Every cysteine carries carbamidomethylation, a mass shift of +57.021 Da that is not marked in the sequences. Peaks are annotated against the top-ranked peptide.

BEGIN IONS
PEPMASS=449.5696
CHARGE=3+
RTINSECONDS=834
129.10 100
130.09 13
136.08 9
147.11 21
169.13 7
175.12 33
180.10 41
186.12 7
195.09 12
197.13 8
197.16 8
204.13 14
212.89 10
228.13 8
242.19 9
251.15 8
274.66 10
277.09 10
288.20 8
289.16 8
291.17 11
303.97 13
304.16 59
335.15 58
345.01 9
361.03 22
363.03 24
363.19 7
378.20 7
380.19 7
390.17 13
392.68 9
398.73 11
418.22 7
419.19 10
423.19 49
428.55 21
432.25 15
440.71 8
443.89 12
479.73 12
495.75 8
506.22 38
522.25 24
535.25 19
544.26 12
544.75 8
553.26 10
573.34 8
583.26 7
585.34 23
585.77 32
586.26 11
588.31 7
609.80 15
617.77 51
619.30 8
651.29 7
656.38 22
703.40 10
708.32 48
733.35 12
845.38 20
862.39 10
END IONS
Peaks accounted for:
175.12  y(1)
304.16  y(2)
419.19  y(3)
506.22  y(4)
619.30  y(5)
733.35  y(6)
862.39  y(7)
495.75  y(8) 2+
553.26  y(9) 2+
609.80  y(10) 2+
242.19  b(2)
423.19  y(7)-NH3 2+
544.26  y(9)-H2O 2+
544.75  y(9)-NH3 2+
443.89  precursor-NH3 3+
Top candidate: KLDKENLSDER
Confidence in the match: very high
Modified residues: none
Theoretical neutral mass: 1345.6838 Da
Cleavages seen: 10 of 10
Apparently also in the isolation window: LM[Oxidation]ELHGEGSSSGK [z=3] - y(1) 147.11, y(2) 204.13, y(3) 291.17, y(4) 378.20, b(3) 390.17, y(6) 522.25, y(7) 651.29, y(8) 708.32, y(9) 845.38

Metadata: The sample material stems from Homo sapiens. Conditions of this sample: run type: blank. Peptides were generated by digestion with trypsin. Mass spectrometer: Q Exactive HF. Fragmentation method: HCD.